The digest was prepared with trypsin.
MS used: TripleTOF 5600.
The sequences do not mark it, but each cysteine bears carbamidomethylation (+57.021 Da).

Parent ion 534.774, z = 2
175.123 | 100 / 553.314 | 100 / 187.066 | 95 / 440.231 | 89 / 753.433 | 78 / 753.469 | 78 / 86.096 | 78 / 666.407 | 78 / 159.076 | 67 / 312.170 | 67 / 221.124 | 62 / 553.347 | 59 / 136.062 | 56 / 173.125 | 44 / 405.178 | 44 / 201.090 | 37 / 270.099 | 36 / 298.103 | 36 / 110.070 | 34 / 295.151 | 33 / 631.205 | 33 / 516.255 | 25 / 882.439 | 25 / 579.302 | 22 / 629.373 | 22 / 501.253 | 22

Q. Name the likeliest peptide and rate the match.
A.
1. DAESLLQHR, 99%

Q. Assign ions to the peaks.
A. 86.096 is immonium L/I; 110.070 is immonium H; 159.076 is a(2); 295.151 is y(2)-NH3; 298.103 is b(3)-H2O; 440.231 is y(3); 553.314 is y(4); 666.407 is y(5); 753.433 is y(6)